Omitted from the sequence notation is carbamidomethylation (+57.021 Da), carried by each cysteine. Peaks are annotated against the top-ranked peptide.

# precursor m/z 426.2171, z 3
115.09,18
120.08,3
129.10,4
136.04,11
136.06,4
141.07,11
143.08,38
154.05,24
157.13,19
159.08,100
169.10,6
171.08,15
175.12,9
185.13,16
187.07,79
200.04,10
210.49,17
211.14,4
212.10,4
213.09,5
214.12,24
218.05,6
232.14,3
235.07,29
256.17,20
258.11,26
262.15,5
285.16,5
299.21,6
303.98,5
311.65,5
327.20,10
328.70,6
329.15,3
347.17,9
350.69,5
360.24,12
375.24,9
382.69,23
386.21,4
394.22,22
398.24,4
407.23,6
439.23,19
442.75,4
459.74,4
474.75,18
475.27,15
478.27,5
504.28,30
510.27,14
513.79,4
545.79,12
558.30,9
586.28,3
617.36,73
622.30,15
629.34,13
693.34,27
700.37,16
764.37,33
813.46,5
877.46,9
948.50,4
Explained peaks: 360.24 [y3], 475.27 [y4], 622.30 [y5], 311.65 [y5^2+], 693.34 [y6], 347.17 [y6^2+], 764.37 [y7], 382.69 [y7^2+], 877.46 [y8], 439.23 [y8^2+], 948.50 [y9], 474.75 [y9^2+], 510.27 [y10^2+], 545.79 [y11^2+], 187.07 [b2], 258.11 [b3], 329.15 [b4], 129.10 [y1-18], 558.30 [y5-64], 629.34 [y6-64], 700.37 [y7-64], 350.69 [y7-64^2+], 813.46 [y8-64], 407.23 [y8-64^2+], 442.75 [y9-64^2+], 478.27 [y10-64^2+], 513.79 [y11-64^2+], 159.08 [a2], 115.09 [int. AA-28], 143.08 [int. AA], 157.13 [int. AL-28], 185.13 [int. AL], 214.12 [int. AAA], 256.17 [int. AAL], 285.16 [int. AAAA], 327.20 [int. AAAL]
Ranking:
1) DAAAALAAM[Oxidation]N[Deamidated]GRK 0.99
Molecular formula: C51H89N17O19S
Calculated monoisotopic mass: 1275.6241 Da
Mass error: +4.2 ppm
Intensity explained: 66%
From protein: Nucleolysin TIAR (Tial1, P70318)
Location: 77-89
Protein's organism: Mus musculus

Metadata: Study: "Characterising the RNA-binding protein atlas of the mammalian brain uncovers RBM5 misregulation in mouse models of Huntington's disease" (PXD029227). The analysed material came from Mus musculus. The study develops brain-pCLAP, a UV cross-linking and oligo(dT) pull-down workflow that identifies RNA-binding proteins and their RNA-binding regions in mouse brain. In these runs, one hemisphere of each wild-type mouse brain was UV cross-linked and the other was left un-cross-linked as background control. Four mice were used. Sample conditions: material: brain hemisphere dissociated cells; genotype: wild type (R6/2 littermate); treatment: UV cross-linked (254 nm); extract: oligo(dT) pull-down of RNA-bound peptides; method: Q Exactive HF, C18 nanoLC, DDA. Protease: trypsin. The technique used to fragment the peptides was HCD.